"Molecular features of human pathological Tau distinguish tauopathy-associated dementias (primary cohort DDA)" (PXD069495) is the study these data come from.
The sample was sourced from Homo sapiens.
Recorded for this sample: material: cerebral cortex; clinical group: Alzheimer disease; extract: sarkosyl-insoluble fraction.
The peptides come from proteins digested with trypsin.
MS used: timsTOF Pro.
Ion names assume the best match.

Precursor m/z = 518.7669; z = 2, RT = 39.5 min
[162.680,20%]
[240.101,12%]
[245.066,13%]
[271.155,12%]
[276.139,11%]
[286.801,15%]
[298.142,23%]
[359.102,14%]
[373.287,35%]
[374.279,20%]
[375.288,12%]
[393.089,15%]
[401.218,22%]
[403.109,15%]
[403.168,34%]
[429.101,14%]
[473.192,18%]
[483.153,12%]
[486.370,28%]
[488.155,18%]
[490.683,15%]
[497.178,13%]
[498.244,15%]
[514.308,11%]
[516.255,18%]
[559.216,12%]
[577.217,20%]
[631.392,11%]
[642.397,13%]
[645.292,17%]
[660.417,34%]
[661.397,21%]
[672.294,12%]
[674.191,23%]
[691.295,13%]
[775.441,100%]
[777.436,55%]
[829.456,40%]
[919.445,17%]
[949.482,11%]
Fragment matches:
y3 373.287
y4 486.370
y5 660.417
y6 775.441
y7 949.482
b3-H2O 359.102
int(N[+0.9840]C[+71.0371]L) 403.168
int(C[+71.0371]LLL) 514.308
int(N[+0.9840]C[+71.0371]LL) 516.255
int(C[+71.0371]N[+0.9840]C[+71.0371]L) 577.217
Likeliest peptide: SC[+71.0371]N[+0.9840]C[+71.0371]LLLK, probability 0.99
Modified residues: propionamide on C2, deamidation on N3 and propionamide on C4
Elemental formula: C43H77N11O14S2
Precursor mass error: +9.6 ppm
Backbone bonds with an ion: 5 of 7
Protein's organism: Homo sapiens
Order taken from the database: L6-K8